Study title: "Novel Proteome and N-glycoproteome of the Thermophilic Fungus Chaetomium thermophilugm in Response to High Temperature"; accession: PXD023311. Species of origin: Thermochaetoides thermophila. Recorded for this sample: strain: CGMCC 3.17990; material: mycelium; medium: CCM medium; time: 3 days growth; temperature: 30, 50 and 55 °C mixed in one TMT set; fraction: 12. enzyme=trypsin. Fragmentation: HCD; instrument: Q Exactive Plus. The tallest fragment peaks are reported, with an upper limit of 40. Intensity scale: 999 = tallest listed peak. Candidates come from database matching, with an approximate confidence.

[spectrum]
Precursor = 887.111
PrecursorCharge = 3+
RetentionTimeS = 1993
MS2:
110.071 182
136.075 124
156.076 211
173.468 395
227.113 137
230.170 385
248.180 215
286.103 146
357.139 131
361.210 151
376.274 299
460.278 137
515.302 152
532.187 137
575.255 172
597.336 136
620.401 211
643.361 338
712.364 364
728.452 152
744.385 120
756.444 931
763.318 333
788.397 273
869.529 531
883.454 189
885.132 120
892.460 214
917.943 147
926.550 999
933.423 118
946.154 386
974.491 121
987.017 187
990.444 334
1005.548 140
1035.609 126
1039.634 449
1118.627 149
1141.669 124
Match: (tmt)-LGDAGLLGITADEDVGGLGMGYQAH
Confidence: very high
Next best: none close
Chemical formula: C112[13C]4H184N29[15N]O39S | Theoretical neutral mass: 2658.3162 Da | Share of listed intensity explained: 55% | Bonds covered: 12 of 24 | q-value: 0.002 | Source protein: Isovaleryl-CoA dehydrogenase-like protein (CTHT_0013310, G0S1E5) | Location: 94-118 | Taxon: Chaetomium thermophilum
Fragment ions:
926.550	b8
756.444	b6
869.529	b7
1039.634	b9
230.170	whole tag
643.361	b5
990.444	y10
763.318	y7
156.076	y1
110.071	immonium H
575.255	y5
515.302	b3
728.452	a6
227.113	y2
136.075	immonium Y
933.423	y9